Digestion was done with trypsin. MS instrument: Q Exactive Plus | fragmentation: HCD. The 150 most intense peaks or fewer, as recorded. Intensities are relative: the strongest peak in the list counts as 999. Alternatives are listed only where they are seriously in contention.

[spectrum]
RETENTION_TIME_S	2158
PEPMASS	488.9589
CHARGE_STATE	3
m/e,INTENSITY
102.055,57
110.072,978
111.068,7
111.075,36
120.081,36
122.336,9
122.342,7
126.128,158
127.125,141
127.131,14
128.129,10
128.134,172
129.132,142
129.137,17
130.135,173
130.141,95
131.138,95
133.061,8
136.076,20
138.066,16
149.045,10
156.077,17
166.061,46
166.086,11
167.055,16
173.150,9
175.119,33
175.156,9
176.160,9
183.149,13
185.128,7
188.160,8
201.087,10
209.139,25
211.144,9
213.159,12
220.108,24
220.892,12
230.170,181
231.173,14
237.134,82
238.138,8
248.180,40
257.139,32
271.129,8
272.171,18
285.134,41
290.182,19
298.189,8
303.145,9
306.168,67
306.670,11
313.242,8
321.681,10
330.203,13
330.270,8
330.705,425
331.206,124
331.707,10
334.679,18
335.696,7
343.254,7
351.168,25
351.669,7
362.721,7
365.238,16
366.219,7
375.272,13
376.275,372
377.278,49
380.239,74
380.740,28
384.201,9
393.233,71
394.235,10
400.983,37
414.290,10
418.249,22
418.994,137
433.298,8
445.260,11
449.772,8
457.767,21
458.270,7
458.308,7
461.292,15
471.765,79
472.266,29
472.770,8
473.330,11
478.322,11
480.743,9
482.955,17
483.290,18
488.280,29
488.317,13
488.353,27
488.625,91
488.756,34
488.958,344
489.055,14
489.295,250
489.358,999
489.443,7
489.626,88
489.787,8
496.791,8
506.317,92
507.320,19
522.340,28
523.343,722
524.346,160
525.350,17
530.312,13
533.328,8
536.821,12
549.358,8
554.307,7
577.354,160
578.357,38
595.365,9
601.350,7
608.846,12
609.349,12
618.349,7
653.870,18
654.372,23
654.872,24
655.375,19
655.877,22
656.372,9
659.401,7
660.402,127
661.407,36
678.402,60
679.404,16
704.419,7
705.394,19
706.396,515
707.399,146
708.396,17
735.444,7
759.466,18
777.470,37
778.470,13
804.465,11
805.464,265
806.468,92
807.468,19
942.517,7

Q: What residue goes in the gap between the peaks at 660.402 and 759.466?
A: Spacing 99.064 -> valine (V), residue mass 99.068.

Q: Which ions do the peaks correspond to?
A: 102.06 immonium E, 110.07 immonium H, 111.08 immonium H+i, 120.08 immonium F, 126.13 reporter, 127.13 reporter, 127.13 reporter, 128.13 reporter, 128.13 reporter, 129.13 reporter, 129.14 reporter, 130.14 reporter, 130.14 reporter, 131.14 reporter, 136.08 immonium Y, 185.13 int(LA), 201.09 int(AE), 209.14 int(VH-28), 230.17 whole tag, 231.17 whole tag+i, 237.13 int(VH), 238.14 int(VH)+i, 257.14 int(HF-28), 285.13 int(HF), 330.71 y3(2+), 331.21 y3(2+)+i, 331.71 y3(2+)+2i, 365.24 a1, 376.28 y1, 377.28 y1+i, 380.24 y4(2+), 380.74 y4(2+)+i, 384.20 int(VHF), 393.23 b1, 394.24 b1+i, 471.77 b6(2+), 472.27 b6(2+)+i, 472.77 b6(2+)+2i, 478.32 a2, 482.96 precursor-18(3+), 483.29 precursor-18(3+)+i, 488.96 precursor(3+), 489.30 precursor(3+)+i, 489.63 precursor(3+)+2i, 506.32 b2, 507.32 b2+i, 523.34 y2, 524.35 y2+i, 525.35 y2+2i, 536.82 y7(2+), 549.36 a3, 577.35 b3, 578.36 b3+i, 660.40 y3, 661.41 y3+i, 678.40 a4, 679.40 a4+i, 706.40 b4, 707.40 b4+i, 759.47 y4, 777.47 a5, 778.47 a5+i, 805.46 b5, 806.47 b5+i, 807.47 b5+2i, 942.52 b6

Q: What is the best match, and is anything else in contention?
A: [+229.1629]-YLAEVHFK[+229.1629] (0.99)